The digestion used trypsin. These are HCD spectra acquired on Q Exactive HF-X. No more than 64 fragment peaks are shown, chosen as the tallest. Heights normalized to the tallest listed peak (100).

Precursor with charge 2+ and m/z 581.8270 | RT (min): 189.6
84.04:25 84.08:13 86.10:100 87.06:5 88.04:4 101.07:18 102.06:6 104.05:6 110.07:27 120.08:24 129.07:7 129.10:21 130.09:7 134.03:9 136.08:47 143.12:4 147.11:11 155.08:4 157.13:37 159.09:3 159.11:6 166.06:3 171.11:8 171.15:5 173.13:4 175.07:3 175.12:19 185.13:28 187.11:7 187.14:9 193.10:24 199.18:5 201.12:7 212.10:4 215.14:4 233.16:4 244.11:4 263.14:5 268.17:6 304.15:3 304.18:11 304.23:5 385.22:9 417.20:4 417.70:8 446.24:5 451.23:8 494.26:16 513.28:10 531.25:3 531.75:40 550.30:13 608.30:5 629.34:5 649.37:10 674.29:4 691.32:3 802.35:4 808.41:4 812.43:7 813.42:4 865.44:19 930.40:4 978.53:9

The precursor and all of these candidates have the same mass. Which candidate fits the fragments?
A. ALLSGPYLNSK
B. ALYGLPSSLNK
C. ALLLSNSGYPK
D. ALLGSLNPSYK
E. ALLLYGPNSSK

D fits best. A count of matched b and y ions gives 4 for A, 3 for B, 4 for C, 7 for D and 4 for E.

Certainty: 0.99
Assignments:
| m/z | ion |
|---|---|
| 147.11 | y1 |
| 494.26 | y4 |
| 608.30 | y5 |
| 808.41 | y7 |
| 865.44 | y8 |
| 978.53 | y9 |
| 185.13 | b2 |
| 129.10 | y1-H2O |
| 130.09 | y1-NH3 |
| 157.13 | a2 |
| 84.08 | imm. K-NH3 |
| 86.10 | imm. L/I |
| 87.06 | imm. N |
| 136.08 | imm. Y |